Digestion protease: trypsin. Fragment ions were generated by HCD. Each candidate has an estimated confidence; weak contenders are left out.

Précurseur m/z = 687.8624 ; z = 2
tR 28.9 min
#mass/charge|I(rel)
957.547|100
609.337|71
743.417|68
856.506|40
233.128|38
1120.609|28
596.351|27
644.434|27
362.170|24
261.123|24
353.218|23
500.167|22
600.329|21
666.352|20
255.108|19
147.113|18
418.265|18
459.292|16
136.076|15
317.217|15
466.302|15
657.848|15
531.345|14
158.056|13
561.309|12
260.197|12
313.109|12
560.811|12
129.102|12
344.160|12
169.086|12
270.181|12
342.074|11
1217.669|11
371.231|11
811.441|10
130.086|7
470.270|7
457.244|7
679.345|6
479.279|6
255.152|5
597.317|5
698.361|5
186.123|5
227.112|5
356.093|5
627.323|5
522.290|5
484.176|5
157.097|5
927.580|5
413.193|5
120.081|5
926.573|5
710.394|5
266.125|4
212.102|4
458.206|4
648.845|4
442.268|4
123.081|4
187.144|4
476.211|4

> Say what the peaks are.
147.113 (y1) | 260.197 (y2) | 459.292 (y4) | 596.351 (y5) | 743.417 (y6) | 856.506 (y7) | 957.547 (y8) | 479.279 (y8++) | 1120.609 (y9) | 560.811 (y9++) | 1217.669 (y10) | 609.337 (y10++) | 158.056 (b1) | 255.108 (b2) | 129.102 (y1-H2O) | 130.086 (y1-NH3) | 442.268 (y4-NH3) | 470.270 (y8-H2O++) | 600.329 (y10-H2O++) | 227.112 (a2) | 679.345 (precursor-NH3++) | 233.128 (internal-PY-CO) | 261.123 (internal-PY) | 266.125 (internal-HQ) | 344.160 (internal-PYT-H2O) | 362.170 (internal-PYT) | 413.193 (internal-FHQ) | 120.081 (immonium F) | 136.076 (immonium Y) | 561.309 (y9++ isotope)

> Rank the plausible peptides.
- [+43.0058]-NPYTIFHQALK 99%

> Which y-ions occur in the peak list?
y1, y2, y4, y5, y6, y7, y8, y9 and y10.

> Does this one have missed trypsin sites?
None.

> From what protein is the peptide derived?
Small ribosomal subunit protein uS7m (MRPS7, Q9Y2R9), residues 140 to 150.

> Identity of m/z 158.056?
Ion: b1. m/z: 158.056. Corresponds to the first residue (N), charge 1+.